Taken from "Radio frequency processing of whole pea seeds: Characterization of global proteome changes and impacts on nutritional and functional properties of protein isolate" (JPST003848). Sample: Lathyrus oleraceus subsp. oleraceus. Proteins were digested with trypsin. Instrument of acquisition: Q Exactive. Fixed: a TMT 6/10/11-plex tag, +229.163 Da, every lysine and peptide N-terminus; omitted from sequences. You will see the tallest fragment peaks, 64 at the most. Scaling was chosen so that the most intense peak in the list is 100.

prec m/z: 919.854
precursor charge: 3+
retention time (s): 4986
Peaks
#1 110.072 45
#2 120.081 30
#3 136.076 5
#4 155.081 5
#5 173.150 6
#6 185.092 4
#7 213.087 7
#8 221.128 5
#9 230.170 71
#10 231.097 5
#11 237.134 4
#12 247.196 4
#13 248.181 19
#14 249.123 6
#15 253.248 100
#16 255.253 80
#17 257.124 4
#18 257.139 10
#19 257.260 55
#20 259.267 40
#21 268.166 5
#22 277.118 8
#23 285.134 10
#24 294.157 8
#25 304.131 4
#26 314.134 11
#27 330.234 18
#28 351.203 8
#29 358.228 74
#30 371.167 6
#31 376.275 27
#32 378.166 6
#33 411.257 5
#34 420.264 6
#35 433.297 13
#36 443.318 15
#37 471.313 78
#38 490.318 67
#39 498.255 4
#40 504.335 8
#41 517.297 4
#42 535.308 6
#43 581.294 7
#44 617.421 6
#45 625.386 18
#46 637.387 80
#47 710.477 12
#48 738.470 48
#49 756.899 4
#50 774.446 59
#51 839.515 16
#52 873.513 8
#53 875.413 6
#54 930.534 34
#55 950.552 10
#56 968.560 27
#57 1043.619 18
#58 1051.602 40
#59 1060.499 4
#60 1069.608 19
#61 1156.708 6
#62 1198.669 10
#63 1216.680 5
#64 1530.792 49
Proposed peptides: {"QIPGLTETFENAALIGVHFGGK": "confident"}
Mods: only the fixed ones
Formula: C121[13C]8H203N29[15N]2O35
Calculated monoisotopic mass: 2756.5267 Da
Share of listed intensity explained: 71%
Observed mass: 2756.540 Da
Stretches of unproven order: P3-G4, E10-A12
Labelled peaks: {"110.072": "imm H", "120.081": "imm F", "155.081": "int PG", "213.087": "int TE-H2O", "221.128": "int TF-CO", "230.170": "intact tag", "231.097": "int TE", "237.134": "int VH", "249.123": "int TF", "257.124": "int NAA", "257.139": "int HF-CO", "268.166": "int IPG", "277.118": "int FE", "285.134": "int HF", "294.157": "int GVH", "330.234": "a1", "358.228": "b1", "376.275": "y1", "378.166": "int ETF", "433.297": "y2", "443.318": "a2", "471.313": "b2", "490.318": "y3", "498.255": "int PGLTE", "625.386": "b4", "637.387": "y4", "710.477": "a5", "738.470": "b5", "774.446": "y5", "839.515": "b6", "873.513": "y6", "930.534": "y7", "950.552": "b7-H2O", "968.560": "b7", "1043.619": "y8", "1051.602": "b8-H2O", "1069.608": "b8", "1156.708": "y9", "1198.669": "b9-H2O", "1216.680": "b9", "1530.792": "b12"}